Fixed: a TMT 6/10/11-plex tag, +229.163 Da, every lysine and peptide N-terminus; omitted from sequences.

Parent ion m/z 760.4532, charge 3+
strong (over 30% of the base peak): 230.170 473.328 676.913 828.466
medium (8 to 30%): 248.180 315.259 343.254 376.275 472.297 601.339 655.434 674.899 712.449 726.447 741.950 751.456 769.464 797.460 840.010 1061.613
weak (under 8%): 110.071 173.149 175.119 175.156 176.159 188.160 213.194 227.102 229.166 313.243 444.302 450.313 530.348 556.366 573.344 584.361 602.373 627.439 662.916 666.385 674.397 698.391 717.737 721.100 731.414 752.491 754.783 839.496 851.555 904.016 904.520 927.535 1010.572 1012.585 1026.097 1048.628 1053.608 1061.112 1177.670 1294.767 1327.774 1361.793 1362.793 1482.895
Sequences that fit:
1. IEEPVPTKVPEEPK | 99%
Mods: only the fixed ones
Monoisotopic mass: 2278.3393 Da
Precursor error: -0.7 ppm
Bonds covered: 11 of 13
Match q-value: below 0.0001
Protein's organism: Equus caballus
Observed mass: 2278.338 Da
Labelled peaks: 227.102 is internal EP; 230.170 is cleaved tag; 315.259 is a1; 343.254 is b1; 376.275 is y1; 444.302 is a2; 472.297 is b2; 473.328 is y2; 556.366 is internal PTK; 573.344 is a3; 584.361 is y3-H2O; 601.339 is b3; 602.373 is y3; 655.434 is internal VPTK; 676.913 is b8++; 698.391 is b4; 726.447 is b9++; 731.414 is y4; 741.950 is y9++; 752.491 is internal PVPTK; 754.783 is precursor-NH3+++; 769.464 is a5; 797.460 is b5; 828.466 is y5; 839.496 is b11++; 840.010 is y11++; 851.555 is internal PVPTKV; 904.016 is b12++; 904.520 is b12++ isotope; 927.535 is y6; 1482.895 is y9

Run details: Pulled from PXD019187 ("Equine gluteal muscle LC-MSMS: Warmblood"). The sample was prepared from Equus caballus. Conditions of this sample: strain: Warmblood; material: gluteus medius muscle; mixed groups: myofibrillar myopathy and control horses in one TMT10 set; extract: RIPA buffer protein extract, tryptic peptides. The sample was digested using trypsin. Data acquired on Q Exactive HF.